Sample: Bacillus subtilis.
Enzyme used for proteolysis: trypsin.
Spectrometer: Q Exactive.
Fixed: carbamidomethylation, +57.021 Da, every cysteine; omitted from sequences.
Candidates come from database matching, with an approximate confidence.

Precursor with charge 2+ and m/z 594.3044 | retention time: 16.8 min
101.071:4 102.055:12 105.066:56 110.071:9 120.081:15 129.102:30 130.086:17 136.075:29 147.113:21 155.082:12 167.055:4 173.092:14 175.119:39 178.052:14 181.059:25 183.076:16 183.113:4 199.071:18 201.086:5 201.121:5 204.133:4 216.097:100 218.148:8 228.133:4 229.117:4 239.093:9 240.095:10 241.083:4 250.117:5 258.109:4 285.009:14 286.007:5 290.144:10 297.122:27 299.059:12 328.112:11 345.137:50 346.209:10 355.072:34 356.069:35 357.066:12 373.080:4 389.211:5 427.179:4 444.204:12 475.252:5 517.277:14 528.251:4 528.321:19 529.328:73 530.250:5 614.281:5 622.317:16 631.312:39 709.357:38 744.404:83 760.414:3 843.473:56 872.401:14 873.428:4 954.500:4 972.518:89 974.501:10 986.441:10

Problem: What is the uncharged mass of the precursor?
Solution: The m/z less the proton mass (1.00728), all multiplied by 2, is 1186.594 Da.

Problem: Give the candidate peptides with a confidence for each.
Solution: SQEVLNQVDR, probability 99%

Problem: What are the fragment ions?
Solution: 216.097 b2, 972.518 y8, 744.404 y6, 843.473 y7, 345.137 b3, 175.119 y1, 631.312 y5, 199.071 b2-NH3, 517.277 y4, 102.055 imm E, 444.204 b4, 328.112 b3-NH3, 290.144 y2, 240.095 QE-H2O internal, 201.121 EV-CO internal, 614.281 y5-NH3, 389.211 y3, 258.109 QE internal, 229.117 EV internal, 427.179 b4-NH3, 101.071 imm Q, 954.500 y8-H2O, 228.133 LN internal